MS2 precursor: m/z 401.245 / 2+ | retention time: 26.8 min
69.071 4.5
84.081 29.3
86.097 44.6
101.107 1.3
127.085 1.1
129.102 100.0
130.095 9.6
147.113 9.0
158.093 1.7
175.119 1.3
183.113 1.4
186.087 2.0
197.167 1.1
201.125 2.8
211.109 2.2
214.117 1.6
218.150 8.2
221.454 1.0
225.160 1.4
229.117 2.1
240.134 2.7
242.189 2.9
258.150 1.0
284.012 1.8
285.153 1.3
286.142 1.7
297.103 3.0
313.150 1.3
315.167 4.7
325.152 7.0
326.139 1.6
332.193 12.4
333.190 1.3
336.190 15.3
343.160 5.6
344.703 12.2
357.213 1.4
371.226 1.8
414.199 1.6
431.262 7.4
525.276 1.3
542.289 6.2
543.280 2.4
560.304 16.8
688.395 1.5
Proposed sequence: IKEVNAK
Match probability: 99%
Chemical formula: C35H64N10O11; Monoisotopic mass: 800.4756 Da; Cleavages seen: 6 of 6; Protein match: Small ribosomal subunit protein bS1 (rpsA, Q8CWR9); Residues: 158-164; Measured neutral mass: 800.475 Da
Explained peaks: y(1)-H2O at 129.102, Imm-L/I at 86.097, Imm-K-NH3 at 84.081, y(5) at 560.304, y(6)-NH3++ at 336.190, y(3) at 332.193, y(6)++ at 344.703, y(1) at 147.113, y(2) at 218.150, y(4) at 431.262, internal-EVN-H2O at 325.152, y(5)-H2O at 542.289, internal-EVN at 343.160, y(3)-NH3 at 315.167, b(2) at 242.189, y(2)-NH3 at 201.125, y(5)-NH3 at 543.280, internal-EV-H2O at 211.109, internal-EV at 229.117, internal-NA at 186.087, b(3) at 371.226, internal-NA-CO at 158.093, internal-EVNA at 414.199, internal-VN at 214.117, y(6) at 688.395, b(2)-NH3 at 225.160, internal-KEV at 357.213, internal-VNA at 285.153, Imm-K at 101.107

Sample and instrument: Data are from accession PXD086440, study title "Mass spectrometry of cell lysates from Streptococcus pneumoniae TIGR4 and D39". Species in the dataset: Streptococcus pneumoniae TIGR4 and Streptococcus pneumoniae D39. Cell lysates of Streptococcus pneumoniae strains TIGR4, a TIGR4 prp deletion mutant and D39 were fractionated by size-exclusion chromatography to identify an unknown protease. Protein bands from SDS-PAGE of the collected fractions were excised and identified by LC-MS/MS. Proteins were proteolysed with trypsin. Spectrometer: Q Exactive HF.